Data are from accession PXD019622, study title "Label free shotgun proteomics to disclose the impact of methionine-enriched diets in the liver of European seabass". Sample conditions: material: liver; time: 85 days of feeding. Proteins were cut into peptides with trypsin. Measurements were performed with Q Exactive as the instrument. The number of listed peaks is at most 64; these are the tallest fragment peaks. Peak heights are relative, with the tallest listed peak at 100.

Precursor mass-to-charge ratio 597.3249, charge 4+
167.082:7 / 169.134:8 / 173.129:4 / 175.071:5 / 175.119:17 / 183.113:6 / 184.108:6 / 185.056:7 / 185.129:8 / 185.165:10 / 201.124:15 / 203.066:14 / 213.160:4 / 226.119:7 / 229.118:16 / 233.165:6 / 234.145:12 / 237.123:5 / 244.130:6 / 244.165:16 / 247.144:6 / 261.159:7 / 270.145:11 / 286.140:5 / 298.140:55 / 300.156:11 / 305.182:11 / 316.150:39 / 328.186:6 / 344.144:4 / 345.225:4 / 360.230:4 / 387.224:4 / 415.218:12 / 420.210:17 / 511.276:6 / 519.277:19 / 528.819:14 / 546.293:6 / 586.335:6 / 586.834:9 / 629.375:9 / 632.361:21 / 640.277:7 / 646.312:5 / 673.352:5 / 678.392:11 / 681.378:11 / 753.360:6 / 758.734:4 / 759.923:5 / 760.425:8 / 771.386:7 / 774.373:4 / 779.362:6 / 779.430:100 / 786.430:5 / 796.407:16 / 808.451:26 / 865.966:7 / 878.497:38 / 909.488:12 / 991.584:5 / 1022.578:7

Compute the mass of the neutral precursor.
2385.270 Da, found by subtracting 1.00728 from the m/z and multiplying the difference by 4.

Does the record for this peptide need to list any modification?
No modification to report.

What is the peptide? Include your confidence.
1. LDALDKDPYALDSLARPLPFR | 99%

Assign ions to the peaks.
175.119,y1
201.124,a2
229.118,b2
300.156,b3
528.819,y9 2+
586.335,y10 2+
586.834,y10 2+ isotope
629.375,y5
678.392,y12 2+
759.923,y13 2+
760.425,y13 2+ isotope
771.386,b7
808.451,y14 2+
865.966,y15 2+

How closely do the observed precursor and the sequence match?
The calculated value is m/z 597.3246, and the resulting error is +0.5 ppm.

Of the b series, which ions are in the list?
b2, b3 and b7.

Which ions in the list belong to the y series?
y1, y5, y9, y10, y12, y13, y14 and y15.